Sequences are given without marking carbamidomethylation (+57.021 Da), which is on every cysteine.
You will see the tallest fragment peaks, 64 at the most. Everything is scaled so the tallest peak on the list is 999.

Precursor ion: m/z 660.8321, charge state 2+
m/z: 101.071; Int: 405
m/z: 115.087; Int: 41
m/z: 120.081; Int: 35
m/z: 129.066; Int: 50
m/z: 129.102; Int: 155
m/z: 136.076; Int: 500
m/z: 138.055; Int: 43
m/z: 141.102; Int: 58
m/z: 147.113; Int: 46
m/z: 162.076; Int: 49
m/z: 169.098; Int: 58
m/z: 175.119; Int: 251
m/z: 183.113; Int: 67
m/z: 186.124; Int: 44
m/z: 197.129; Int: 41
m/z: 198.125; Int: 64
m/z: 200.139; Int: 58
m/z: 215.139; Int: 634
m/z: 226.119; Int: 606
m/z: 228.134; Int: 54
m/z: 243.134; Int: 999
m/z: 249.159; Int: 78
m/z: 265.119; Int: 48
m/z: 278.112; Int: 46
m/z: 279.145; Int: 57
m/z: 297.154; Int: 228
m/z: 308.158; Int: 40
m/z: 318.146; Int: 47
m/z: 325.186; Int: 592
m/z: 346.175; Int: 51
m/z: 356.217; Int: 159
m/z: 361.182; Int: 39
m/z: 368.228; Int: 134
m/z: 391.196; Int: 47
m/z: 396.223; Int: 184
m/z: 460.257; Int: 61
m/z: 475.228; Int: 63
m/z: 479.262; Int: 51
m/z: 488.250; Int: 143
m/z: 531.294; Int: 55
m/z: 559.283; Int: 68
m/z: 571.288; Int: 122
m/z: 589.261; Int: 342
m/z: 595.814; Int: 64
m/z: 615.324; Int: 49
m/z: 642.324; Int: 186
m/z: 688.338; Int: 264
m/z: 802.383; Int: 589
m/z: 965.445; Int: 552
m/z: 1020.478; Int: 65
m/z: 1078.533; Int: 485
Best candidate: IELYNVNNGER (99%)
Theoretical neutral mass: 1319.6470 Da | Share of listed intensity explained: 55% | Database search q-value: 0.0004 | Measured neutral mass: 1319.650 Da
Marked peaks: Imm-Y at 136.076, y1 at 175.119, a2 at 215.139, b2 at 243.134, YN internal at 278.112, b3 at 356.217, y3 at 361.182, LYN internal at 391.196, y4 at 475.228, y5 at 589.261, b5-H2O at 615.324, y6 at 688.338, y7 at 802.383, y8 at 965.445, y9 at 1078.533

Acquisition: The protease here was trypsin. Measured on Q Exactive HF (HCD).